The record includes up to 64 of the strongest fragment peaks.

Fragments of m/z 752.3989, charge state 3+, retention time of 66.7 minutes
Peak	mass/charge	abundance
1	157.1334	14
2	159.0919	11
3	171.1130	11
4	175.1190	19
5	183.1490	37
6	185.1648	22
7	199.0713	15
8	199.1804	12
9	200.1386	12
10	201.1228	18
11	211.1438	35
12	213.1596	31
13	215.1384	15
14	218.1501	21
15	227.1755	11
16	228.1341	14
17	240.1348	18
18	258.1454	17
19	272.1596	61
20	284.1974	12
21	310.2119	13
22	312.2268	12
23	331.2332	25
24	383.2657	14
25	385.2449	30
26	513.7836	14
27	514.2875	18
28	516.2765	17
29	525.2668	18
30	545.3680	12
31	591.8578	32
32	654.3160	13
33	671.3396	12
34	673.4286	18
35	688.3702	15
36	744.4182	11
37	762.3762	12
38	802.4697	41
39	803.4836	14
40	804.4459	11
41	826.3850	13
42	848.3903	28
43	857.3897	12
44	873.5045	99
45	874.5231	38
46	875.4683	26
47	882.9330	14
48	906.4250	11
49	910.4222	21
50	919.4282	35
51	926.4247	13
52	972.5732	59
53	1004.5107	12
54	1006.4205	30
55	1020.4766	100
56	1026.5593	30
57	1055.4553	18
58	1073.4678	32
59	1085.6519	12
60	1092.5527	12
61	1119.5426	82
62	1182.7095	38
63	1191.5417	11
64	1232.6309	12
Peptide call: VSAVNAEGESEPLVAEQTIIAK
ID confidence: near certain
Elemental formula: C97H163N25O36; Precursor error: +2.5 ppm; Explained intensity: 37%; Bond coverage: 12 of 21; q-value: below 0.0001; Observed mass: 2254.175 Da
Matched peaks:
218.1501,y2
331.2332,y3
545.3680,y5
673.4286,y6
802.4697,y7
873.5045,y8
972.5732,y9
1085.6519,y10
1182.7095,y11
591.8578,y11(2+)
258.1454,b3
671.3396,b7
857.3897,b9
1073.4678,b11
200.1386,y2-H2O
201.1228,y2-NH3
240.1348,b3-H2O
525.2668,b6-NH3
654.3160,b7-NH3
926.4247,b10-H2O
1055.4553,b11-H2O
284.1974,int. LVA
310.2119,int. PLV

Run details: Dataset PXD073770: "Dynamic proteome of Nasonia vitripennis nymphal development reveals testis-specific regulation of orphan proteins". Species of origin: Nasonia vitripennis. Cleaved with trypsin. The experiment used Q Exactive HF as its mass spectrometer.